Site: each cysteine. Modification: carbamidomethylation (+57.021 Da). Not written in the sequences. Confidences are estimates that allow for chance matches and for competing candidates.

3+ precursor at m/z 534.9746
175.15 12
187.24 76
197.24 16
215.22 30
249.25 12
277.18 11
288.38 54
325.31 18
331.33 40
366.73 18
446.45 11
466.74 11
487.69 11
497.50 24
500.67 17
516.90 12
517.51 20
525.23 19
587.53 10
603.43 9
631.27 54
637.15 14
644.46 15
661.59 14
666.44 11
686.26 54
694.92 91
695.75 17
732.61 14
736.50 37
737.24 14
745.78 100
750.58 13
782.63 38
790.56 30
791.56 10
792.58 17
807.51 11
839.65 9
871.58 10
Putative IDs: {"ITQSLKAEASKDIAK": "99%"}
PTMs: none; Elemental formula: C69H123N19O24; Calculated mass: 1601.8988 Da; Backbone bonds with an ion: 9 of 14; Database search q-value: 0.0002; Neutral mass: 1601.902 Da; Residues the ladder does not order: L5-K6, A7-E8, S10-K11, I13-K15
Fragment matches: 187.24 = a2, 197.24 = b2-H2O, 215.22 = b2, 325.31 = b3-H2O, 331.33 = y3, 366.73 = y7(2+), 446.45 = y4, 466.74 = y9(2+), 497.50 = y14(3+), 587.53 = y11(2+), 631.27 = y12(2+), 637.15 = b12(2+), 644.46 = y6-NH3, 661.59 = y6, 694.92 = y13(2+), 732.61 = y7, 745.78 = y14(2+), 871.58 = b8

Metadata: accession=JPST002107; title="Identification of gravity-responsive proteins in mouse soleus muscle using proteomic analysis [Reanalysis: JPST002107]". Organism of origin: Mus musculus. Cleaved with trypsin. Fragment spectra were generated by CID and measured on LTQ Orbitrap Elite. Fragment masses are of low resolution, good to about 0.5 m/z.